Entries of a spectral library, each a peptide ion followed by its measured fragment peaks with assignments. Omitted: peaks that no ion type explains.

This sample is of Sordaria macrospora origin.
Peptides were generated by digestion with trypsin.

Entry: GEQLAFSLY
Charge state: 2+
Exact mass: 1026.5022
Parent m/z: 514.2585
#Mass | I % | ion
84.045 | 5 | imm(E-H2O)
86.097 | 69 | imm(L/I)
101.071 | 22 | imm(Q)
120.081 | 17 | imm(F)
136.075 | 48 | imm(Y)
159.077 | 11 | a2
173.128 | 32 | internal SL-CO
182.081 | 100 | y1
187.071 | 22 | b2
201.123 | 25 | internal SL
214.155 | 3 | internal QL-CO
217.098 | 5 | internal FS-H2O
219.112 | 5 | internal AF
235.107 | 5 | internal FS
240.098 | 4 | internal EQ-H2O
242.149 | 9 | internal QL
258.108 | 10 | internal EQ
288.133 | 11 | internal AFS-H2O
295.165 | 25 | y2
306.145 | 8 | internal AFS
313.186 | 6 | internal QLA
315.129 | 27 | b3
382.200 | 4 | y3
428.212 | 8 | b4
499.250 | 10 | b5
Est. probability: 0.99

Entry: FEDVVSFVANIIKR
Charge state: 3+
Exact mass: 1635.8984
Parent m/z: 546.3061
#Mass | I % | ion
175.119 | 28 | y1
187.108 | 46 | internal VS
207.112 | 15 | internal SF-CO
215.102 | 47 | internal DV
235.108 | 13 | internal SF
245.077 | 15 | internal ED
249.123 | 100 | a2
277.118 | 44 | b2
303.215 | 9 | y2
314.171 | 11 | internal DVV
316.164 | 10 | internal VSF-H2O
334.175 | 12 | internal VSF
344.146 | 15 | internal EDV
392.144 | 47 | b3
401.203 | 4 | internal DVVS
416.298 | 23 | y3
524.314 | 5 | y9^2+
529.381 | 7 | y4
643.424 | 34 | y5
697.429 | 8 | y6-NH3
714.460 | 94 | y6
813.532 | 61 | y7
960.604 | 26 | y8
1030.598 | 6 | y9-NH3
1047.631 | 84 | y9
1146.690 | 6 | y10
Est. probability: 0.99